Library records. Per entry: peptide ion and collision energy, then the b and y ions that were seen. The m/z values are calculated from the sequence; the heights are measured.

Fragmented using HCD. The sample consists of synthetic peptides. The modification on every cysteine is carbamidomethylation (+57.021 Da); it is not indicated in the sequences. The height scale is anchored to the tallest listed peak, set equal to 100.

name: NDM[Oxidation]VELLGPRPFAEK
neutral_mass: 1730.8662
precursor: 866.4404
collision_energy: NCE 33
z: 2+
mz: [147.113, 230.077, 377.113, 476.181, 591.314, 605.224, 844.468, 901.489, 1014.573, 1127.657, 1256.700, 1355.768]
abundance: [31, 9, 48, 17, 7, 13, 23, 100, 51, 43, 52, 16]
ann: ["y1", "b2", "b3", "b4", "y5", "b5", "y7", "y8", "y9", "y10", "y11", "y12"]

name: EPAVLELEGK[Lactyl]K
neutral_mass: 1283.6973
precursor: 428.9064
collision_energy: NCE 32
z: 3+
mz: [147.113, 202.629, 227.103, 267.150, 298.140, 323.692, 347.229, 388.213, 397.208, 404.250, 444.755, 510.292, 529.808, 533.293, 569.803, 639.335, 646.377, 752.419, 775.420, 888.504]
abundance: [29, 1, 2, 8, 7, 9, 11, 4, 13, 100, 1, 24, 2, 96, 2, 32, 41, 5, 10, 1]
ann: ["y1", "y3^2", "b2", "y4^2", "b3", "y5^2", "y2", "y6^2", "b4", "y3", "y7^2", "b5", "y9^2", "y4", "b10^2", "b6", "y5", "b7", "y6", "y7"]

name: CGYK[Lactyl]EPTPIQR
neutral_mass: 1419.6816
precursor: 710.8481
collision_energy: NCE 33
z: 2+
mz: [175.119, 303.178, 355.644, 513.314, 614.362, 623.792, 711.415, 840.457, 1040.573, 1203.637, 1260.658]
abundance: [100, 6, 9, 33, 5, 4, 85, 58, 46, 11, 5]
ann: ["y1", "y2", "b5^2", "y4", "y5", "b10^2", "y6", "y7", "y8", "y9", "y10"]

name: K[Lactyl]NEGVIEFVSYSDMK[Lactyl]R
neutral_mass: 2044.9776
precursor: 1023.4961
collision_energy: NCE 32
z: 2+
mz: [175.119, 315.166, 444.209, 501.230, 506.276, 600.299, 621.302, 708.334, 713.383, 842.425, 866.417, 871.398, 958.430, 1057.498, 1088.562, 1204.567, 1333.609, 1446.693, 1545.762, 1602.783, 1731.826, 1845.869]
abundance: [45, 100, 74, 41, 21, 62, 12, 32, 19, 11, 10, 32, 100, 89, 6, 95, 94, 78, 6, 33, 10, 3]
ann: ["y1", "b2", "b3", "b4", "y3", "b5", "y4", "y5", "b6", "b7", "y14^2", "y6", "y7", "y8", "b9", "y9", "y10", "y11", "y12", "y13", "y14", "y15"]

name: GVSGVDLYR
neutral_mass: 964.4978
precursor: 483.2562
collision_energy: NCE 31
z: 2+
mz: [157.097, 175.119, 301.151, 333.184, 338.182, 400.219, 405.211, 451.266, 515.246, 566.293, 665.362, 722.383, 809.415]
abundance: [52, 19, 8, 9, 9, 1, 1, 25, 1, 53, 14, 24, 100]
ann: ["b2", "y1", "b4", "y5^2", "y2", "b5", "y7^2", "y3", "b6", "y4", "y5", "y6", "y7"]

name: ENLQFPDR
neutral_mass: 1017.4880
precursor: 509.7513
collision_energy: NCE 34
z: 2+
mz: [175.119, 244.093, 267.637, 290.146, 331.666, 357.177, 387.199, 388.208, 534.267, 662.326, 729.357, 775.410, 889.453]
abundance: [60, 31, 1, 5, 1, 6, 82, 11, 100, 51, 14, 37, 3]
ann: ["y1", "b2", "y4^2", "y2", "y5^2", "b3", "y3", "y6^2", "y4", "y5", "b6", "y6", "y7"]

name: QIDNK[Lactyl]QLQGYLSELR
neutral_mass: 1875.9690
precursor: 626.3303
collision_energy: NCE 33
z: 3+
mz: [175.119, 242.150, 288.203, 357.177, 417.246, 671.336, 799.394, 818.420, 912.479, 965.505, 1078.589]
abundance: [50, 33, 52, 18, 42, 22, 12, 7, 11, 100, 7]
ann: ["y1", "b2", "y2", "b3", "y3", "b5", "b6", "y13^2", "b7", "y8", "y9"]

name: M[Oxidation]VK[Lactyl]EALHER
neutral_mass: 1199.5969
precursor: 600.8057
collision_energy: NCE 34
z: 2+
mz: [175.119, 247.111, 441.220, 447.227, 477.754, 554.305, 625.342, 754.384, 954.500]
abundance: [98, 23, 53, 25, 59, 25, 56, 88, 100]
ann: ["y1", "b2", "y3", "b3", "y7^2", "y4", "y5", "y6", "y7"]

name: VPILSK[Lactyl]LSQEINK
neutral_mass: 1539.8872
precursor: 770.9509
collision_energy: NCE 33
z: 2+
mz: [147.113, 197.128, 261.156, 310.213, 374.240, 412.268, 423.297, 455.784, 503.282, 510.329, 516.290, 559.806, 584.335, 616.348, 631.341, 710.445, 718.373, 721.417, 823.529, 831.457, 910.561, 1031.573, 1038.619, 1118.605, 1167.662, 1231.689, 1280.746, 1344.773, 1441.826]
abundance: [16, 84, 52, 40, 20, 2, 25, 1, 18, 6, 1, 1, 2, 2, 11, 11, 59, 28, 12, 47, 3, 30, 3, 100, 9, 88, 1, 31, 7]
ann: ["y1", "b2", "y2", "b3", "y3", "b7^2", "b4", "b8^2", "y4", "b5", "y8^2", "y9^2", "b10^2", "y10^2", "y5", "b6", "y6", "y12^2", "b7", "y7", "b8", "y8", "b9", "y9", "b10", "y10", "b11", "y11", "y12"]

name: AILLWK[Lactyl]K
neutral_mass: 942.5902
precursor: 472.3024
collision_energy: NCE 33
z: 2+
mz: [147.113, 185.128, 298.213, 347.229, 533.308, 646.392, 759.476]
abundance: [29, 71, 28, 100, 89, 44, 77]
ann: ["y1", "b2", "b3", "y2", "y3", "y4", "y5"]

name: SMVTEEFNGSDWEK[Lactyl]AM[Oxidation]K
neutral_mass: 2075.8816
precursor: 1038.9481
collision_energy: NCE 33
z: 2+
mz: [147.113, 219.080, 294.148, 318.148, 365.185, 419.196, 565.301, 694.344, 880.423, 1139.504, 1253.547, 1400.615]
abundance: [16, 100, 33, 27, 36, 19, 44, 17, 29, 39, 30, 28]
ann: ["y1", "b2", "y2", "b3", "y3", "b4", "y4", "y5", "y6", "y9", "y10", "y11"]

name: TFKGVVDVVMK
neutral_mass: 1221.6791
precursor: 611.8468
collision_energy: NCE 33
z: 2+
mz: [147.113, 249.123, 374.205, 690.385, 747.404, 846.472, 846.475, 945.540]
abundance: [12, 2, 4, 1, 100, 20, 20, 3]
ann: ["y1", "b2", "b7^2", "y6", "b7", "b8", "y8", "b9"]